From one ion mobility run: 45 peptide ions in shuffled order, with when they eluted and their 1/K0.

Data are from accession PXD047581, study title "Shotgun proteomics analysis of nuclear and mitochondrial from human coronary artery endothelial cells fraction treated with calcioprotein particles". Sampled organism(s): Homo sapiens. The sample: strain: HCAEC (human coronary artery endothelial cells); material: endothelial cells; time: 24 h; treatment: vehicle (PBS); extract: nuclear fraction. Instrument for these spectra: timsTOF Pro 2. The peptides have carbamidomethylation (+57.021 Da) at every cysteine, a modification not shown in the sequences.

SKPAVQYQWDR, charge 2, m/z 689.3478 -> 1/K0 0.970, RT 14.2 min
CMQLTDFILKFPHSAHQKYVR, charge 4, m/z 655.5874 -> 1/K0 0.921, RT 36.2 min
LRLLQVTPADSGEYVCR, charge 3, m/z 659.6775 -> 1/K0 0.873, RT 31.4 min
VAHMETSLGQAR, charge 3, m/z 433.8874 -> 1/K0 0.767, RT 11.0 min
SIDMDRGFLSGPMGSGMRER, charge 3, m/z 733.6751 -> 1/K0 0.938, RT 30.6 min
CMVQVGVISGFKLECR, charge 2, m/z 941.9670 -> 1/K0 1.230, RT 38.3 min
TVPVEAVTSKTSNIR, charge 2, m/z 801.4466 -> 1/K0 1.081, RT 18.3 min
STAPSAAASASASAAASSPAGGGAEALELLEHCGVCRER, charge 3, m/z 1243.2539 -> 1/K0 1.236, RT 37.4 min
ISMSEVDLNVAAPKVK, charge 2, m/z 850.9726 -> 1/K0 1.163, RT 32.0 min
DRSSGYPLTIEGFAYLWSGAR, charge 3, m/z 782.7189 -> 1/K0 1.024, RT 51.4 min
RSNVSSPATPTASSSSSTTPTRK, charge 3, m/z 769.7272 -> 1/K0 1.022, RT 8.5 min
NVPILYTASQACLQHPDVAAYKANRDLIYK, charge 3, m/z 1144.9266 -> 1/K0 1.184, RT 36.3 min
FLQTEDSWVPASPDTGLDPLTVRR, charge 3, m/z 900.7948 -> 1/K0 0.971, RT 44.0 min
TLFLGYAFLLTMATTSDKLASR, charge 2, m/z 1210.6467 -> 1/K0 1.482, RT 53.3 min
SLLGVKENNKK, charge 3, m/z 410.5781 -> 1/K0 0.729, RT 8.1 min
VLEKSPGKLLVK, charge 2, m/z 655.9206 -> 1/K0 1.001, RT 13.8 min
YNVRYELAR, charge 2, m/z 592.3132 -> 1/K0 0.922, RT 15.2 min
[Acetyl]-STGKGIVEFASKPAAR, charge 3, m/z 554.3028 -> 1/K0 0.870, RT 20.0 min
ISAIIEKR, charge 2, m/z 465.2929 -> 1/K0 0.837, RT 10.7 min
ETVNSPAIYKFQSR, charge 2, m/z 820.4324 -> 1/K0 1.060, RT 20.5 min
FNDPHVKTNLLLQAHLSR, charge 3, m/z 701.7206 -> 1/K0 0.974, RT 25.4 min
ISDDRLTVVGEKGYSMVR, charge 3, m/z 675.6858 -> 1/K0 0.973, RT 24.9 min
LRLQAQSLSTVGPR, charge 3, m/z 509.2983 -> 1/K0 0.808, RT 22.1 min
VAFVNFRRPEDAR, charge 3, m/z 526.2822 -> 1/K0 0.837, RT 18.7 min
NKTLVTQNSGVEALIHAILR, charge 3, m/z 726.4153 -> 1/K0 1.002, RT 47.2 min
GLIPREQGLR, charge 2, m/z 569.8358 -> 1/K0 0.914, RT 16.5 min
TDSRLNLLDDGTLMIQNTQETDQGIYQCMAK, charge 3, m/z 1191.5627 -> 1/K0 1.104, RT 47.0 min
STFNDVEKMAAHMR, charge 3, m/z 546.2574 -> 1/K0 0.818, RT 25.7 min
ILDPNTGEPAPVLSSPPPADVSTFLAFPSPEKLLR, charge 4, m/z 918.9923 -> 1/K0 1.224, RT 51.9 min
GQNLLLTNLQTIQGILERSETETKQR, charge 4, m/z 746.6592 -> 1/K0 0.942, RT 50.8 min
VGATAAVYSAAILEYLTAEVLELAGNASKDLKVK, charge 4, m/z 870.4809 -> 1/K0 1.093, RT 54.6 min
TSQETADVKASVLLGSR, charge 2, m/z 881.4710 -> 1/K0 1.120, RT 22.5 min
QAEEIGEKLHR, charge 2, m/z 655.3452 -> 1/K0 0.965, RT 9.1 min
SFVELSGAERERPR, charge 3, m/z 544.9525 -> 1/K0 0.836, RT 15.4 min
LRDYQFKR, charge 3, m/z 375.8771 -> 1/K0 0.712, RT 8.7 min
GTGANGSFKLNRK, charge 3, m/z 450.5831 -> 1/K0 0.750, RT 8.1 min
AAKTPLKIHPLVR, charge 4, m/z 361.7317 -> 1/K0 0.734, RT 13.3 min
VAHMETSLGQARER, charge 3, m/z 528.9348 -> 1/K0 0.856, RT 9.6 min
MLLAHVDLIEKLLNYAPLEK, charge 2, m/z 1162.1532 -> 1/K0 1.419, RT 51.6 min
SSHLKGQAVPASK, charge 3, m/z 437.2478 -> 1/K0 0.846, RT 7.3 min
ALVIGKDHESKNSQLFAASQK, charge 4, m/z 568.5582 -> 1/K0 0.903, RT 15.9 min
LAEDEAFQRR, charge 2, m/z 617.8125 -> 1/K0 0.934, RT 11.4 min
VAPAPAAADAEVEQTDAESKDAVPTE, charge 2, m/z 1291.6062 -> 1/K0 1.297, RT 27.3 min
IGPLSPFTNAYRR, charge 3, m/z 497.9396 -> 1/K0 0.787, RT 28.1 min
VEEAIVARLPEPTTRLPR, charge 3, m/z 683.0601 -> 1/K0 0.921, RT 30.3 min